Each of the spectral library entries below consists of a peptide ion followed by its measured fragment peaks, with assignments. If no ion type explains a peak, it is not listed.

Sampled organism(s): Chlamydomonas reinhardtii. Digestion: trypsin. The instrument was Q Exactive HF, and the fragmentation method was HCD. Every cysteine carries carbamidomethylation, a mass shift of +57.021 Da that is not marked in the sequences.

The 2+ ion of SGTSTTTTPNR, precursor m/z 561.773
[145.061,34] <b2>;[171.076,35] <internal TS-H2O>;[175.119,43] <y1>;
[189.087,15] <internal TS>;[228.098,38] <b3-H2O>;[246.108,45] <b3>;
[315.131,22] <b4-H2O>;[369.188,29] <y3-NH3>;[386.214,74] <y3>;
[487.262,47] <y4>;[588.310,83] <y5>;[689.358,100] <y6>;
[790.406,82] <y7>;[877.437,63] <y8>
Probability: 99%

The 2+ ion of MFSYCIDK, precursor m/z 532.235
[104.053,88] <imm(M)>;[120.081,52] <imm(F)>;[129.102,13] <y1-H2O>;
[133.043,30] <imm(C(cam))>;[136.076,25] <imm(Y)>;[147.113,15] <y1>;
[251.122,100] <a2>;[262.140,25] <y2>;[279.117,10] <b2>;
[324.101,10] <internal YC>;[375.225,17] <y3>;[389.148,15] <internal CID>;
[411.133,24] <internal SYC>;[535.254,27] <y4>;[698.312,10] <y5>;
[785.349,48] <y6>;[932.415,16] <y7>
Probability: 99%

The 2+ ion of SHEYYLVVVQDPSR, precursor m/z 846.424
[101.071,10] <imm(Q)>;[110.072,18] <imm(H)>;[175.119,15] <y1>;
[197.103,12] <a2>;[225.098,100] <b2>;[336.129,8] <b3-H2O>;
[342.181,10] <y3-NH3>;[354.141,70] <b3>;[359.204,78] <y3>;
[517.205,21] <b4>;[680.265,11] <b5>;[701.352,9] <y6>;
[793.346,12] <b6>;[800.428,23] <y7>;[899.497,27] <y8>;
[1012.583,19] <y9>;[1175.645,24] <y10>;[1338.705,22] <y11>;
[1467.749,19] <y12>
Probability: 99%

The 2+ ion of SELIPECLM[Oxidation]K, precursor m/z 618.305
[129.102,8] <y1-H2O>;[147.113,5] <y1>;[189.087,17] <a2>;
[217.082,100] <b2>;[294.148,5] <y2>;[302.172,6] <a3>;
[312.156,5] <b3-H2O>;[330.166,53] <b3>;[387.133,10] <internal PEC>;
[397.183,9] <y6^2>;[500.217,8] <internal IPEC>;[503.265,5] <y4-CH4SO>;
[567.263,4] <y4>;[729.360,39] <y6-CH4SO>;[793.357,30] <y6>
Probability: 99%

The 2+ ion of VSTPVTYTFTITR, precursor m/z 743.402
[136.076,6] <imm(Y)>;[159.113,5] <a2>;[169.097,15] <b2-H2O>;
[169.134,69] <internal PV-CO>;[171.113,8] <internal TP-CO>;[175.119,10] <y1>;
[181.097,7] <internal TP-H2O>;[187.108,7] <b2>;[197.128,39] <internal PV>;
[199.108,8] <internal TP>;[201.124,4] <internal VT>;[270.145,21] <b3-H2O>;
[276.167,6] <y2>;[280.166,38] <internal TPV-H2O>;[298.176,22] <internal TPV>;
[490.300,8] <y4>;[590.820,9] <y10-H2O^2>;[599.827,10] <y10^2>;
[637.367,16] <y5>;[641.345,14] <y11-H2O^2>;[738.414,34] <y6>;
[901.477,39] <y7>;[1002.525,100] <y8>;[1101.594,22] <y9>;
[1198.647,59] <y10>
Probability: 99%

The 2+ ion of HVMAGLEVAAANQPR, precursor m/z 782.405
[110.072,60] <imm(H)>;[175.119,9] <y1>;[209.140,100] <a2>;
[237.135,79] <b2>;[350.165,35] <b3-H2O>;[439.212,13] <b4>;
[727.381,19] <y7>;[826.443,13] <y8>;[955.486,18] <y9>;
[1125.593,22] <y11>;[1196.619,22] <y12>;[1327.678,62] <y13>;
[1426.726,9] <y14>
Probability: 99%